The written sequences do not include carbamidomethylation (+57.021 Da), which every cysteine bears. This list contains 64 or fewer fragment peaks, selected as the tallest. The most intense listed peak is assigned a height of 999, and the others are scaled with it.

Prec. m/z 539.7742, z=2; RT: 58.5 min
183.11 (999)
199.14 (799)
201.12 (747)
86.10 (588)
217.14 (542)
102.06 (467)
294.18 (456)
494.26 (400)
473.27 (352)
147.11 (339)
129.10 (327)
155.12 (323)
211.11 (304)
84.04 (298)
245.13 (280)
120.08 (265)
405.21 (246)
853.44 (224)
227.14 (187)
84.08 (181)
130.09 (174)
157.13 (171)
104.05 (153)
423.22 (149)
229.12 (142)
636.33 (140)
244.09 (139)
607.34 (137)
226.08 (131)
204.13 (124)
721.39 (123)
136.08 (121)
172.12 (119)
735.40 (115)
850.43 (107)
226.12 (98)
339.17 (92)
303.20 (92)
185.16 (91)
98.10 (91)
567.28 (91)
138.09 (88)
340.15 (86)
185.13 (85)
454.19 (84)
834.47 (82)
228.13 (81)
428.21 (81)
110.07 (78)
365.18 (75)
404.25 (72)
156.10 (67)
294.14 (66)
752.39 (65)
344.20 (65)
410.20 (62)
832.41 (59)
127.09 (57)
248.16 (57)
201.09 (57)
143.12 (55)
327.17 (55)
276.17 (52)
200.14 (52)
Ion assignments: 147.11 y1, 294.18 y2, 423.22 y3, 494.26 y4, 607.34 y5, 721.39 y6, 850.43 y7, 229.12 b2, 129.10 y1-H2O, 130.09 y1-NH3, 276.17 y2-H2O, 405.21 y3-H2O, 832.41 y7-H2O, 211.11 b2-H2O, 340.15 b3-H2O, 454.19 b4-H2O, 567.28 b5-H2O, 102.06 a1, 201.12 a2, 428.21 int. ENLA, 84.04 imm. E-H2O, 84.08 imm. K-NH3, 86.10 imm. L/I, 120.08 imm. F
Assignment: EVENLAEFK (99%)
Mods: none; Elemental formula: C48H75N11O17; Calculated monoisotopic mass: 1077.5342 Da; Precursor mass error: -0.4 ppm; From protein: Thioredoxin (LOC127379178, A0A8C4ED52); Location: 4-12

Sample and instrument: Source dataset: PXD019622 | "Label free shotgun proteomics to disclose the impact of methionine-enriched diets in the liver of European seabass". Sample source (organism): Dicentrarchus labrax. Sample details: material: liver; time: 85 days of feeding. The digestion used trypsin. MS/MS acquired on Q Exactive.